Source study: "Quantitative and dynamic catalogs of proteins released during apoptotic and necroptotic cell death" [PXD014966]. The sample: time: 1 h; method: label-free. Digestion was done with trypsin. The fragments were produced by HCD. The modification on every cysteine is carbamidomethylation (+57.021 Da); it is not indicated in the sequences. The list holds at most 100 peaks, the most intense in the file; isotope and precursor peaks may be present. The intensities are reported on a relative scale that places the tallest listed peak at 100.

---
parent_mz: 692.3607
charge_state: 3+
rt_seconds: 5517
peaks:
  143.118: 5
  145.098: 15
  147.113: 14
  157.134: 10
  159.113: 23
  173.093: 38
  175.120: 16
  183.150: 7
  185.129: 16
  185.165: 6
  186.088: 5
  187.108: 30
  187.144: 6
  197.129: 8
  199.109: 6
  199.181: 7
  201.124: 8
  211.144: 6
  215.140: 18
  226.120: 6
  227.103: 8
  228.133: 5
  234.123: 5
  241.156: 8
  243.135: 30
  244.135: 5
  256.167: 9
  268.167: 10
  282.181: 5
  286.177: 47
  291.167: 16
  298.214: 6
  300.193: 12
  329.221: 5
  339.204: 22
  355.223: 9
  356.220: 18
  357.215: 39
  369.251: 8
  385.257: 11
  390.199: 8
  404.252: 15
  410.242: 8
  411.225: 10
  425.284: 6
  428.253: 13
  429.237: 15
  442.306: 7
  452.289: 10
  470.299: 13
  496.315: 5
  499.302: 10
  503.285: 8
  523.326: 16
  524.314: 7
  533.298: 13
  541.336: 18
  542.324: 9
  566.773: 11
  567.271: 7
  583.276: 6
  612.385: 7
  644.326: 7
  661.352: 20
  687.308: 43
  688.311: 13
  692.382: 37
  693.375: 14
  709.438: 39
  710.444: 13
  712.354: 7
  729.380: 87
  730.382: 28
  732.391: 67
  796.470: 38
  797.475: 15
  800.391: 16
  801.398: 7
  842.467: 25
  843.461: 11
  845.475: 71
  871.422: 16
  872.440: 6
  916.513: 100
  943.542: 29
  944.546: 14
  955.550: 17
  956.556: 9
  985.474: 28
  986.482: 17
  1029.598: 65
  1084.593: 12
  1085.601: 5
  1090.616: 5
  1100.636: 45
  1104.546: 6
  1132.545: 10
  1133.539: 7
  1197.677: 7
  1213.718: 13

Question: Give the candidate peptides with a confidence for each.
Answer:
1. RATENDIANFFSPLNPIR (99%)

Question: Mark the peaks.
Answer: 175.12 y1, 355.22 y6++, 385.26 y3, 499.30 y4, 566.77 b10++, 567.27 b10++ isotope, 612.39 y5, 687.31 b6, 688.31 b6 isotope, 709.44 y6, 710.44 y6 isotope, 796.47 y7, 797.48 y7 isotope, 800.39 b7, 801.40 b7 isotope, 871.42 b8, 943.54 y8, 944.55 y8 isotope, 985.47 b9, 986.48 b9 isotope, 1090.62 y9, 1104.55 a10, 1132.55 b10, 1133.54 b10 isotope

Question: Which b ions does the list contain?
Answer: b6, b7, b8, b9 and b10.

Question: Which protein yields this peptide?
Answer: Heterogeneous nuclear ribonucleoprotein H3 (HNRNPH3, P31942), residues 205 to 222.

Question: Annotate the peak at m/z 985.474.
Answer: m/z 985.474 is labelled b9, which refers to the first 9 residues (RATENDIAN), charge 1+.

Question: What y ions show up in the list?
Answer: y1, y3, y4, y5, y6, y7, y8 and y9.